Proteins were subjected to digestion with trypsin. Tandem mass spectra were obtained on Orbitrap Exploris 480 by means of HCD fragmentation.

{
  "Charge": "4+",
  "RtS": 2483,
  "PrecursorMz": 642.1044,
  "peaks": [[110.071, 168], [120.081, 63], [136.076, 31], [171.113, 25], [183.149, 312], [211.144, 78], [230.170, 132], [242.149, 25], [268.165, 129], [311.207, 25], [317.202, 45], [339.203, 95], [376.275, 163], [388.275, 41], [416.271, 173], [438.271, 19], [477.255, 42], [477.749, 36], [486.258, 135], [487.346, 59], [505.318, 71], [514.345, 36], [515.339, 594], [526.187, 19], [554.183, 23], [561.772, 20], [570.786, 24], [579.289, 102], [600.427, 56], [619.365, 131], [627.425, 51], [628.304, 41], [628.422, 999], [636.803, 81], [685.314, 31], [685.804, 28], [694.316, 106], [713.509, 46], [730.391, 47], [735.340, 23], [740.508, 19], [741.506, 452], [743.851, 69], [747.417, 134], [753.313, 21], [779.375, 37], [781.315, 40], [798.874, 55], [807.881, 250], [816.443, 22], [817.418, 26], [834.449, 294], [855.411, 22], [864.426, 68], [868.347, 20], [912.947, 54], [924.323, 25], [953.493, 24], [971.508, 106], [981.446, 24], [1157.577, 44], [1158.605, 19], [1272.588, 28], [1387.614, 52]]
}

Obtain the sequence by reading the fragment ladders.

Precursor m/z 642.1044 at 4+ works out to 2564.388 Da neutral mass.

Beginning at water plus a proton (19.018), read the y ions from the C-terminus:
y1 376.275: +357.257 = K(+229.16)
y2 505.318: +129.043 = E
y3 619.365: +114.047 = N
y4 747.417: +128.052 = Q
y5 834.449: +87.032 = S
y6 971.508: +137.059 = H
y 1157.577: +186.069 = a gap consistent with W, or A + D, or E + G
y 1272.588: +115.011 = D
y 1387.614: +115.026 = D
Subtracting the last y ion from MH+: 1177.78 = a gap of unknown composition

b ions, from the N-terminus, starting at a proton (1.007):
b1 317.202: +316.195 = S with the terminal +229.16
b2 416.271: +99.069 = V
b3 515.339: +99.068 = V
b4 628.422: +113.083 = L/I
b5 741.506: +113.084 = L/I

b 741.506 plus y 1387.614 differs from the neutral mass plus two protons by 437.28 = a gap of unknown composition

Combined: [+229.1629]-SVVLL[437.28 Da]DD[186.069 Da]HSQNEK[+229.1629]. These steps give only the mass of each gap. L is written for L/I.

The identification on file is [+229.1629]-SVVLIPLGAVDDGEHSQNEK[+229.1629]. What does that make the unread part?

437.28 = PLGAV (calculated 437.264)
186.069 = GE (calculated 186.064)
Total: 2564.385 Da calculated, 2564.388 Da from the precursor.

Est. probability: 99%
Assignments: y1 (376.275) | y2 (505.318) | y3 (619.365) | y4 (747.417) | y5 (834.449) | y6 (971.508) | y6(2+) (486.258) | y8 (1157.577) | y8(2+) (579.289) | y9 (1272.588) | y9(2+) (636.803) | y10 (1387.614) | y10(2+) (694.316) | y11(2+) (743.851) | y12(2+) (779.375) | y13(2+) (807.881) | y14(2+) (864.426) | y15(2+) (912.947) | b1 (317.202) | b2 (416.271) | b3 (515.339) | b4 (628.422) | b5 (741.506) | y4-NH3 (730.391) | y5-H2O (816.443) | y5-NH3 (817.418) | y6-H2O (953.493) | y6-H2O(2+) (477.255) | y6-NH3(2+) (477.749) | y10-H2O(2+) (685.314) | y10-NH3(2+) (685.804) | y11-NH3(2+) (735.340) | y13-H2O(2+) (798.874) | y14-H2O(2+) (855.411) | a2 (388.275) | a3 (487.346) | a4 (600.427) | a5 (713.509) | int. LG (171.113) | int. IP-CO (183.149) | int. IP (211.144) | int. LGA (242.149) | int. PLG (268.165) | int. PLGA (339.203) | int. PLGAV (438.271) | imm(H) (110.071) | intact tag (230.170)